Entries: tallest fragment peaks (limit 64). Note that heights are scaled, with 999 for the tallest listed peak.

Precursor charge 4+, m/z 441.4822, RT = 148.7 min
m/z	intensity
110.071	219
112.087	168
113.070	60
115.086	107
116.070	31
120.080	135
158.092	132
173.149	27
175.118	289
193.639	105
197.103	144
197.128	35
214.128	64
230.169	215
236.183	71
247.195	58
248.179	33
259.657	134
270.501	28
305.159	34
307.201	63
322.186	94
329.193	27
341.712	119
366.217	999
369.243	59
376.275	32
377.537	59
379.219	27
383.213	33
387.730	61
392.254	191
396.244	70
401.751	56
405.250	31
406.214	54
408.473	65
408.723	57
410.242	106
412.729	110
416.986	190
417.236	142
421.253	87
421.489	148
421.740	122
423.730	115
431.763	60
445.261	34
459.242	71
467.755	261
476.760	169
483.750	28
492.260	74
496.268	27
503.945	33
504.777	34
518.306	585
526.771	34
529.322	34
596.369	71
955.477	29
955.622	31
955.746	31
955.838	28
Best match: (tmt)-RLNS(ph)HDGRPVFR (confidence 0.99)
Chemical formula: C70[13C]4H121N25[15N]O22P | Monoisotopic mass: 1761.8991 Da | Matched intensity: 67% | Organism: Chlamydomonas reinhardtii | Residues the ladder does not order: L2-N3, G7-R8
Assigned peaks:
y6(2+): 366.217
y4: 518.306
y1: 175.118
b6-H3PO4(2+): 467.755
imm. H: 110.071
whole tag: 230.169
precursor-H3PO4(4+): 416.986
imm. R-NH3: 112.087
precursor-H3PO4(4+) M+1: 417.236
imm. F: 120.080
y4(2+): 259.657
y1-NH3: 158.092
b4-H3PO4(2+): 341.712
y7(2+): 423.730
b5-H3PO4(2+): 410.242
b1(2+): 193.639
y2: 322.186
y3: 421.253
y8(2+): 492.260
b3-NH3: 596.369
int. GR: 214.128
b3(2+): 307.201
int. PV: 197.128
y9-H3PO4(2+): 526.771
y2-NH3: 305.159
y8-NH3(2+): 483.750
y5-NH3(2+): 329.193
b7-H3PO4(2+): 496.268

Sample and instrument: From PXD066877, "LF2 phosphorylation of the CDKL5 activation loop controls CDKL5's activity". The sample analysed here came from Chlamydomonas reinhardtii. Sample conditions: method: TMT 6-plex, Q Exactive Plus. Cleavage enzyme: trypsin. The technique used to fragment the peptides was HCD.